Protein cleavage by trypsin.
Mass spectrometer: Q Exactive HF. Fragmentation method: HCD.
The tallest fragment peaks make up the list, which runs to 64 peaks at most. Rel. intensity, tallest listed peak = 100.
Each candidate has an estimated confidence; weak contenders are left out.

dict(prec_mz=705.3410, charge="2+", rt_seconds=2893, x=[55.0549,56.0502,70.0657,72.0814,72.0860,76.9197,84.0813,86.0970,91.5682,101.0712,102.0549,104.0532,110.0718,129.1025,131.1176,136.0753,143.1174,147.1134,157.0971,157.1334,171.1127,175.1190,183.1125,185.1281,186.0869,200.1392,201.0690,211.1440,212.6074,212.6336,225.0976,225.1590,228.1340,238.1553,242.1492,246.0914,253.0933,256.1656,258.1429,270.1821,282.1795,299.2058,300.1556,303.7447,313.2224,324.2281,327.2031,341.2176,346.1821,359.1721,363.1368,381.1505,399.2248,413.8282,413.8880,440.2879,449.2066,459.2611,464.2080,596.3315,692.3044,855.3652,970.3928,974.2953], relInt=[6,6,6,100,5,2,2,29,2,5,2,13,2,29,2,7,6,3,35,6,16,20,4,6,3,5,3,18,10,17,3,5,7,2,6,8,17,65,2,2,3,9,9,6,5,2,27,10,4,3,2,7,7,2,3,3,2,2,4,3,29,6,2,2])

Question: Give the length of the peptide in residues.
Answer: 13 residues.

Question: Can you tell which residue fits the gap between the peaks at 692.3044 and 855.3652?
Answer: Here the gap is 163.0608, a match for tyrosine (Y) with its residue mass of 163.0633.

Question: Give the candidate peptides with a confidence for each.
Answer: GVVALDYPMSSDR
Match confidence: very high
Could also be: none close

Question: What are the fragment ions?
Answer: 175.12 y1 | 464.21 y4 | 692.30 y6 | 855.37 y7 | 970.39 y8 | 157.10 b2 | 256.17 b3 | 327.20 b4 | 440.29 b5 | 238.16 b3-H2O | 129.10 a2 | 299.21 a4 | 143.12 VA-CO internal | 157.13 AL-CO internal | 171.11 VA internal | 185.13 AL internal | 270.18 VVA internal | 300.16 ALD internal | 399.22 VALD internal | 70.07 imm. P | 72.08 imm. V | 86.10 imm. L/I | 104.05 imm. M | 136.08 imm. Y

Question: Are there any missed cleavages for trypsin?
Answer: Zero.

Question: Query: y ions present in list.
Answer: y1, y4, y6, y7 and y8.

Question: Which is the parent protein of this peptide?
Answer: Phenylalanine--tRNA ligase beta subunit (pheT, A0A3F3H4E8), residues 549 to 561.

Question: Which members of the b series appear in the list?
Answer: b2, b3, b4 and b5.